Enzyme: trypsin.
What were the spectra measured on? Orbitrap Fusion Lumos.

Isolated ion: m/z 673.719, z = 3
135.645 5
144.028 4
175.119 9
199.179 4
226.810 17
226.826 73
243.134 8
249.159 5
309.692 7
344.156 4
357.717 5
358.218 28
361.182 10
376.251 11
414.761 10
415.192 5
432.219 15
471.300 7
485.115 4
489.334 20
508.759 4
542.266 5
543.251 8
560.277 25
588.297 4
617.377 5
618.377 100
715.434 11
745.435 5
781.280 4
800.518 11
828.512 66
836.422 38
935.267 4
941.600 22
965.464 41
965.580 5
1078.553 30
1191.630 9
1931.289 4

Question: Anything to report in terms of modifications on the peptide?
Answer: Yes; a TMTpro tag on the N-terminus.

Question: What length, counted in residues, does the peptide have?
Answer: Peptide length = 15 residues.

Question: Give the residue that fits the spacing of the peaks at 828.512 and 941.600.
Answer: The residue matching the gap of 113.088 is leucine or isoleucine (L/I), residue mass 113.084.

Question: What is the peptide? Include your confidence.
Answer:
* [+304.2071]-AIEPLLLEYLQAGER - 99%

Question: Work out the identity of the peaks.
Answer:
mz,ion
175.119,y1 +R
361.182,y3 +GE
432.219,y4 +A
560.277,y5 +Q
836.422,y7 +YL
965.464,y8 +E
1078.553,y9 +L
1191.630,y10 +L
376.251,b1 +[+304.2071]-A
489.334,b2 +I
618.377,b3 +E
715.434,b4 +P
828.512,b5 +L
941.600,b6 +L
344.156,y3-NH3
415.192,y4-NH3
542.266,y5-H2O
543.251,y5-NH3
800.518,a5
243.134,internal-IE

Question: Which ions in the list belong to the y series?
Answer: y1, y3, y4, y5, y7, y8, y9 and y10.

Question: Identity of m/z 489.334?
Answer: Peak at m/z 489.334, assigned b2: the first 2 residues (AI), charge 1+.

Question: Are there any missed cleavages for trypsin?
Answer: No, none.